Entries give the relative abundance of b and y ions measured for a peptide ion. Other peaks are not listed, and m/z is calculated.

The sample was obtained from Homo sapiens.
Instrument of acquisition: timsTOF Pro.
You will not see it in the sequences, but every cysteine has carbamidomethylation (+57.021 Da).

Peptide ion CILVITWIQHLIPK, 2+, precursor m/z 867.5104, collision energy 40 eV
x=274.122 y=766 = b2
x=357.250 y=378 = y3
x=387.206 y=829 = b3
x=486.274 y=1000 = b4
x=599.359 y=369 = b5
x=700.406 y=360 = b6
x=848.535 y=559 = y7
x=886.486 y=622 = b7
x=1034.615 y=532 = y8
x=1135.662 y=279 = y9
x=1248.746 y=766 = y10
x=1347.815 y=207 = y11

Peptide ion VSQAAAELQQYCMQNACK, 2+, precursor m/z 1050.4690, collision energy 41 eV
x=307.143 y=1000 = y2
x=492.223 y=820 = y4
x=528.278 y=585 = b6
x=620.282 y=522 = y5
x=657.320 y=640 = b7
x=770.404 y=613 = b8
x=898.463 y=450 = b9
x=911.353 y=820 = y7
x=1026.521 y=333 = b10
x=1074.417 y=324 = y8

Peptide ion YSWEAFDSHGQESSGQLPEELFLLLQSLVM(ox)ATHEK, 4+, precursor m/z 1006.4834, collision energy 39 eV
x=276.155 y=581 = y2
x=899.357 y=619 = b7
x=944.487 y=95 = y8
x=955.403 y=1000 = b17^2
x=1057.564 y=714 = y18^2

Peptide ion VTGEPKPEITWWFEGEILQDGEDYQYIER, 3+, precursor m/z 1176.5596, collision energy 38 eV
x=304.162 y=1000 = y2
x=580.309 y=285 = y4
x=708.307 y=715 = y11^2
x=708.367 y=961 = y5
x=764.849 y=831 = y12^2
x=871.431 y=838 = y6
x=1052.562 y=423 = b10
x=1121.065 y=715 = b19^2
x=1172.522 y=138 = y9
x=1178.578 y=331 = b20^2

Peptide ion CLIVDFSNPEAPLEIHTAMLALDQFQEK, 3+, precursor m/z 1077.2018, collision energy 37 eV
x=274.122 y=826 = b2
x=340.174 y=798 = y5^2
x=387.206 y=688 = b3
x=486.274 y=587 = b4
x=551.282 y=523 = y4
x=601.301 y=1000 = b5
x=679.341 y=477 = y5
x=748.370 y=688 = b6
x=794.368 y=670 = y6
x=835.402 y=422 = b7
x=949.445 y=642 = b8
x=1004.496 y=945 = b18^2
x=1092.554 y=716 = y19^2
x=1246.577 y=183 = b11
x=1315.152 y=486 = y23^2
x=1372.665 y=780 = y24^2
x=1422.200 y=229 = y25^2